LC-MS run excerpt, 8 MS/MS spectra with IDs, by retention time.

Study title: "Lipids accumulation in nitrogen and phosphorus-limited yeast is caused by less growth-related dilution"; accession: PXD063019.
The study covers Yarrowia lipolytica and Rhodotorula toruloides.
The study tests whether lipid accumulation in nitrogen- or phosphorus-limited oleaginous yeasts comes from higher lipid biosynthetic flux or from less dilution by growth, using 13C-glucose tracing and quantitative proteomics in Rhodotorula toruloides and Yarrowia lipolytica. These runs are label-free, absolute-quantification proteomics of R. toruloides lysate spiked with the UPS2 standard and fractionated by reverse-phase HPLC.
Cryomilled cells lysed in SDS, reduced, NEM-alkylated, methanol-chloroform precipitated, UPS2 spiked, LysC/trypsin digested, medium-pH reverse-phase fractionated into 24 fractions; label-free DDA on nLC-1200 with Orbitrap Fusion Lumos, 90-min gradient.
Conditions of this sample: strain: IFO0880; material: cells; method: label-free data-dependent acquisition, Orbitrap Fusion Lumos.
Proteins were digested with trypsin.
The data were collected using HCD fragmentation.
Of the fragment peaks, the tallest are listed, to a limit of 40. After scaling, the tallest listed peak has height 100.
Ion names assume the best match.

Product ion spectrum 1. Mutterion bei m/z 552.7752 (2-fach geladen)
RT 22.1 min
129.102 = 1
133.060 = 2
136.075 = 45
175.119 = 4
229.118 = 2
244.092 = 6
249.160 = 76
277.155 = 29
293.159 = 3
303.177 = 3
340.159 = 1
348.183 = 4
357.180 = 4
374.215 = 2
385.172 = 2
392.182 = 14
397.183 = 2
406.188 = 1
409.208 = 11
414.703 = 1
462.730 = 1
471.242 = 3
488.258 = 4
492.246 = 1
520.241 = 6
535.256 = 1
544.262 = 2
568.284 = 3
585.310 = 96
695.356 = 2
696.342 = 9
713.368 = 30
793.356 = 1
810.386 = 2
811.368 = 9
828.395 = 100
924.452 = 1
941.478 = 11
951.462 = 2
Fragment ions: y1 +R = 175.119, y2 +Q = 303.177, y3 +A = 374.215, y4 +N = 488.258, y5 +P = 585.310, y5^2 = 293.159, y6 +Q = 713.368, y7 +D = 828.395, y7^2 = 414.703, y8 +L = 941.478, y8^2 = 471.242, b2 +YL = 277.155, b3 +D = 392.182, b4 +Q = 520.241, y5-NH3 = 568.284, y6-NH3 = 696.342, y7-H2O = 810.386, y7-NH3 = 811.368, y7-NH3^2 = 406.188, y8-NH3 = 924.452, y8-NH3^2 = 462.730, a2 = 249.160, a4 = 492.246, p-NH3^2 = 544.262, internal LD = 229.118, internal DQ = 244.092, internal QPN = 340.159, imm(Y) = 136.075
Best hit: YLDQPNAQR (confidence 99%)
PTMs: none; Elemental formula: C47H73N15O16; Intensity explained: 94%; Source protein: Acetyltransferase (FGENESH: predicted gene_10.114, A0A0K3CQF1); Protein positions: 37-45; Protein's organism: Rhodotorula toruloides; Residues whose order the peaks leave open: none

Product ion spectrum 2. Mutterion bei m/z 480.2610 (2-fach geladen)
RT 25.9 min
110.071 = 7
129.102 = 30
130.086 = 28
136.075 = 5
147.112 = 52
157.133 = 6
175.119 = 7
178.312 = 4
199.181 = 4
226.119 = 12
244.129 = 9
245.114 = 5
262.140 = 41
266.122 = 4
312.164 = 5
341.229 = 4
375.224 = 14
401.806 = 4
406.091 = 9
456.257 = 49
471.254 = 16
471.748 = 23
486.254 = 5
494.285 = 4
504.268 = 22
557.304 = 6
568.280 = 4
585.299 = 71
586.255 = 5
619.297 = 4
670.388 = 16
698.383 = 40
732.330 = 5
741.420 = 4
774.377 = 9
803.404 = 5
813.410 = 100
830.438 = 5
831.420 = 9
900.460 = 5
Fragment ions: y1 +K = 147.112, y2 +D = 262.140, y3 +L = 375.224, y4 +E = 504.268, y5 +D = 619.297, b3 +RAL = 341.229, b4 +D = 456.257, b5 +E = 585.299, b6 +L = 698.383, b7 +D = 813.410, y1-H2O = 129.102, y1-NH3 = 130.086, y2-H2O = 244.129, y2-NH3 = 245.114, y4-H2O = 486.254, a5 = 557.304, a6 = 670.388, p-H2O^2 = 471.254, p-NH3^2 = 471.748
Best hit: RALDELDK (confidence 99%)
PTMs: none; Elemental formula: C40H70N12O15; Intensity explained: 82%; Residues whose order the peaks leave open: R1-L3

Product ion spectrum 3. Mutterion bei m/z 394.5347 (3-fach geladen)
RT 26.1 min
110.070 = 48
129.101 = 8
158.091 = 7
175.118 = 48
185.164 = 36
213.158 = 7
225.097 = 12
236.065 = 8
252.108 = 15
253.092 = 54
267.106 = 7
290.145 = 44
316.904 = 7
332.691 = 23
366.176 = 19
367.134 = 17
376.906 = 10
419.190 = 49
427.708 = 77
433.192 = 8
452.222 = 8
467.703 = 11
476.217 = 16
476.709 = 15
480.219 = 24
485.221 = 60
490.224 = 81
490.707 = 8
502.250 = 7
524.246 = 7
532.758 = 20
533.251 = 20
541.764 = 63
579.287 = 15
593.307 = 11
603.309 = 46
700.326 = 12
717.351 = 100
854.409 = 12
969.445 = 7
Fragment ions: y1 +R = 175.118, y2 +D = 290.145, y3 +E = 419.190, y4 +A = 490.224, y5 +L = 603.309, y6 +N = 717.351, y7 +H = 854.409, y7^2 = 427.708, y8 +D = 969.445, y8^2 = 485.221, y9^2 +L = 541.764, b2 +VL = 213.158, b5 +DHN = 579.287, y1-NH3 = 158.091, y6-NH3 = 700.326, y8-H2O^2 = 476.217, y8-NH3^2 = 476.709, y9-H2O^2 = 532.758, y9-NH3^2 = 533.251, a2 = 185.164, internal DH-CO = 225.097, internal HN = 252.108, internal DH = 253.092, internal LDH = 366.176, internal DHN = 367.134, internal LDHN = 480.219, imm(H) = 110.070
Best hit: VLDHNLAEDR (confidence 99%)
PTMs: none; Elemental formula: C49H80N16O18; Intensity explained: 88%; Residues whose order the peaks leave open: none

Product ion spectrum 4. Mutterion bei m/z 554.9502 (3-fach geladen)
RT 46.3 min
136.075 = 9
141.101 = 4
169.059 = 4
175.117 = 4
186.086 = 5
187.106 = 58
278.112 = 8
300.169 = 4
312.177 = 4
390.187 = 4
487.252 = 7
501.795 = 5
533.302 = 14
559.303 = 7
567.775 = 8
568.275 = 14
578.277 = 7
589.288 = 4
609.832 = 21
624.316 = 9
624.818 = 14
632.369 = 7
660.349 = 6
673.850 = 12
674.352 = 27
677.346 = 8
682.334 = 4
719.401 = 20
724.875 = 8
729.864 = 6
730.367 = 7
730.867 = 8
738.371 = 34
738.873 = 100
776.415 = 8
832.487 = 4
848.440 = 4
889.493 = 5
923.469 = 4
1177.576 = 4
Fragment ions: y1 +R = 175.117, y2 +H = 312.177, y4 +HE = 578.277, y5 +V = 677.346, y6 +V = 776.415, y7 +I = 889.493, y8^2 +L = 501.795, y9^2 +D = 559.303, y10^2 +T = 609.832, b2 +AN = 186.086, y12-H2O^2 = 730.367, y12-NH3^2 = 730.867, b2-NH3 = 169.059
Best hit: ANQMTDLIVVHEHR (confidence 99%)
PTMs: none; Elemental formula: C70H115N23O22S; Intensity explained: 19%; Residues whose order the peaks leave open: A1-N2, Q3-M4, H11-E12

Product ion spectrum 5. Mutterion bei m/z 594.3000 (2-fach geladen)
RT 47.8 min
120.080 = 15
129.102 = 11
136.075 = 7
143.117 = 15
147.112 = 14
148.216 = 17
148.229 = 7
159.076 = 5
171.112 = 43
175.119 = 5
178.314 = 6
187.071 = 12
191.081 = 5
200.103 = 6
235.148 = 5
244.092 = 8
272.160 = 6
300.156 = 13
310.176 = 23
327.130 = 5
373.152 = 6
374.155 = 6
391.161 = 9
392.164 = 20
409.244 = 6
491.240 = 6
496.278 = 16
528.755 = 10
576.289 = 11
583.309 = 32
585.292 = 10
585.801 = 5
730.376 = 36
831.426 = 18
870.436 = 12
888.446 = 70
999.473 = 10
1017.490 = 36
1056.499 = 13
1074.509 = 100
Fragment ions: y1 +K = 147.112, y2 +Y = 310.176, y3 +V = 409.244, y4 +S = 496.278, y5 +S = 583.309, y6 +F = 730.376, y7 +T = 831.426, y8 +G = 888.446, y9 +E = 1017.490, y10 +G = 1074.509, b2 +LG = 171.112, b3 +E = 300.156, y1-H2O = 129.102, y8-H2O = 870.436, y9-H2O = 999.473, y10-H2O = 1056.499, y10-H2O^2 = 528.755, a2 = 143.117, a3 = 272.160, p-H2O^2 = 585.292, internal GT = 159.076, internal GE = 187.071, internal GEG = 244.092, imm(F) = 120.080, imm(Y) = 136.075
Best hit: LGEGTFSSVYK (confidence 99%)
PTMs: none; Elemental formula: C54H82N12O18; Intensity explained: 82%; Residues whose order the peaks leave open: none

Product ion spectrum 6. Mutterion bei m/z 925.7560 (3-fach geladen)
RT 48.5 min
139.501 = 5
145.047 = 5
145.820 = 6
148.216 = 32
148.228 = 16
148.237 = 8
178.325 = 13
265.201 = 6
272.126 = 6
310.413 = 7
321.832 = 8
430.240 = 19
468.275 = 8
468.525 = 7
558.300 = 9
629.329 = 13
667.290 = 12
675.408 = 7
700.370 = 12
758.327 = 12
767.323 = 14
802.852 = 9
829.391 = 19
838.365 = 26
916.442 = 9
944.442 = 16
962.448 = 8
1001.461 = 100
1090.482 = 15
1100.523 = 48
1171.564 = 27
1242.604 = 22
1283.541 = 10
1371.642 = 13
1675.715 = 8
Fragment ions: y4 = 430.240, y5 +Q = 558.300, y6 +A = 629.329, y7 +A = 700.370, y9 +DE = 944.442, y10 +G = 1001.461, y11 +V = 1100.523, y12 +A = 1171.564, y13 +A = 1242.604, y14 +E = 1371.642, b9 = 962.448, b11 +GA = 1090.482, b14^2 +GGE = 667.290, b16^2 +AE = 767.323, b17^2 +A = 802.852, b18 +A = 1675.715, b18^2 = 838.365, b16-H2O^2 = 758.327
Best hit: GRNPFSDSTGAGGEAEAAVGDEAAQGPTR (confidence 90%)
PTMs: none; Elemental formula: C112H175N37O46; Intensity explained: 69%; Residues whose order the peaks leave open: G1-T9, G10-A11, G12-E14, D21-E22, G26-R29

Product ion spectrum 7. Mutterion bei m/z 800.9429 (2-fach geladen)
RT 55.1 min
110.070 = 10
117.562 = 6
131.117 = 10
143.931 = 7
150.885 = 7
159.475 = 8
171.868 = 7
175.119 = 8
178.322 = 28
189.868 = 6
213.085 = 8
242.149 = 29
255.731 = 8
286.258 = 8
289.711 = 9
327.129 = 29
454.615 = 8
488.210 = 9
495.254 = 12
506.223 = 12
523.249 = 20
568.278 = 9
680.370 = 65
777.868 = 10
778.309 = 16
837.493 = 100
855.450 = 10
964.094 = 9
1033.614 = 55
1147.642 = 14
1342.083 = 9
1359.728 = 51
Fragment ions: y1 +R = 175.119, y7 = 837.493, y9 +PV = 1033.614, y10 +N = 1147.642, y12 +PD = 1359.728, y12^2 = 680.370, b2 +LQ = 242.149, b5 +PDN = 568.278, internal PD = 213.085, internal PDN = 327.129, internal PDNPV = 523.249
Best hit: LQPDNPVPLVQQPR (confidence 90%)
PTMs: none; Elemental formula: C71H117N21O21; Intensity explained: 65%; Source protein: Putative ribonuclease III (FGENESH: predicted gene_8.154, A0A0K3CHL5); Protein positions: 198-211; Protein's organism: Rhodotorula toruloides; Residues whose order the peaks leave open: L1-Q2, P3-D4, P6-V7, P8-P13

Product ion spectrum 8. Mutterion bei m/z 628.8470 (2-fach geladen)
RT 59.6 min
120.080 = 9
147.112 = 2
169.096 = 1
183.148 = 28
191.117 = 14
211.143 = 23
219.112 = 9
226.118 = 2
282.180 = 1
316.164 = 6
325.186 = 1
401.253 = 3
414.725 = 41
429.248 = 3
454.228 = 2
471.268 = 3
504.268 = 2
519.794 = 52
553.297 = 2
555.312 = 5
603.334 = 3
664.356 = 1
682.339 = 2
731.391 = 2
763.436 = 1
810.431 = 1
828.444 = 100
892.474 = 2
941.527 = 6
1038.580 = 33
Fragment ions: y1 +K = 147.112, y4 +EVE = 504.268, y5 +V = 603.334, y6 +Q = 731.391, y7 +P = 828.444, y7^2 = 414.725, y8 +L = 941.527, y8^2 = 471.268, y9 +P = 1038.580, y9^2 = 519.794, y10^2 +A = 555.312, b2 +FA = 219.112, b3 +P = 316.164, b4 +L = 429.248, y7-H2O = 810.431, a2 = 191.117, a4 = 401.253, internal AP = 169.096, internal PL-CO = 183.148, internal PL = 211.143, internal PQ = 226.118, internal APL = 282.180, internal PQV = 325.186, internal PQVE = 454.228, internal PQVEV = 553.297, internal PQVEVE = 682.339, imm(F) = 120.080
Best hit: FAPLPQVEVEK (confidence 99%)
PTMs: none; Elemental formula: C59H93N13O17; Intensity explained: 99%; Residues whose order the peaks leave open: E8-E10